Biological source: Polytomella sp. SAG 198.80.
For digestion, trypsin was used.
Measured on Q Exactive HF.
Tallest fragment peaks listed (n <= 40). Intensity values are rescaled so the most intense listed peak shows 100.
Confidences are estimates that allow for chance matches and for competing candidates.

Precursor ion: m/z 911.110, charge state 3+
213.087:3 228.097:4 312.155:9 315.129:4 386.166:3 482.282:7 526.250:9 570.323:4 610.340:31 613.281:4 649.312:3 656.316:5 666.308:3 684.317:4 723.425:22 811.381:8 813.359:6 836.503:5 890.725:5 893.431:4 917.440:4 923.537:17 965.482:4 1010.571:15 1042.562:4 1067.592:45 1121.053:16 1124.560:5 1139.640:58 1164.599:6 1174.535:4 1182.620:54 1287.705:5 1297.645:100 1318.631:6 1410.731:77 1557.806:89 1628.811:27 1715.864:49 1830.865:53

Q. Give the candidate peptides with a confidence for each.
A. SASSASPDVVDSAFLDDGSSLLGAGHLR
Estimated confidence: very high, 99%
Next best: none

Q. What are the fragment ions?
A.
| m/z | ion |
|---|---|
| 1297.645 | y13+ |
| 1557.806 | y15+ |
| 1410.731 | y14+ |
| 1182.620 | y12+ |
| 1715.864 | y17+ |
| 1067.592 | y11+ |
| 610.340 | y6+ |
| 723.425 | y7+ |
| 923.537 | y9+ |
| 1121.053 | y22++ |
| 1010.571 | y10+ |
| 526.250 | internal PDVVD |
| 312.155 | internal PDV |
| 482.282 | y4+ |
| 836.503 | y8+ |
| 613.281 | internal PDVVDS |
| 228.097 | b3-H2O+ |
| 315.129 | b4-H2O+ |
| 965.482 | y19++ |
| 386.166 | b5-H2O+ |
| 213.087 | internal PD |